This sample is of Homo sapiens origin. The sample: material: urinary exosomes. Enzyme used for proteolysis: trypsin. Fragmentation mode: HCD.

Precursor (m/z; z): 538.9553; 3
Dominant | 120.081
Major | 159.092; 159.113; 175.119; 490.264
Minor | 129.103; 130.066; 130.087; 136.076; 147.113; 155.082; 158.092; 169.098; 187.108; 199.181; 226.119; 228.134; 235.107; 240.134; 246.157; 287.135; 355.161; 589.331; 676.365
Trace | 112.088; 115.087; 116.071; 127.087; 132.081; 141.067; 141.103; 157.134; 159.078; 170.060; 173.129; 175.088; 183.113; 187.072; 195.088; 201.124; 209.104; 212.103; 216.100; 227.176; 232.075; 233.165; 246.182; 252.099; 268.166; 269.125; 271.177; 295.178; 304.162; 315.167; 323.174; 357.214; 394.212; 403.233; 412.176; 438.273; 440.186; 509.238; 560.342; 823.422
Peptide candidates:
* LLGPGPAADFSVSVER: 99%
Mods: none | Monoisotopic mass: 1613.8413 Da | Error: +1.7 ppm | Backbone bonds with an ion: 8 of 15 | Protein's organism: Homo sapiens | Neutral mass: 1613.844 Da | Stretches of unproven order: G3-G5, P6-F10
Fragment annotation: 112.088 R-NH3 immonium; 120.081 F immonium; 158.092 y_1-NH3; 175.119 y_1; 199.181 a_2; 212.103 GPG internal; 226.119 GPA internal; 227.176 b_2; 240.134 PAA internal; 268.166 LGP internal; 287.135 y_2-NH3; 304.162 y_2; 323.174 PGPA internal; 355.161 PAAD internal; 394.212 PGPAA internal; 403.233 y_3; 438.273 b_5; 490.264 y_4; 509.238 PGPAAD internal; 589.331 y_5; 676.365 y_6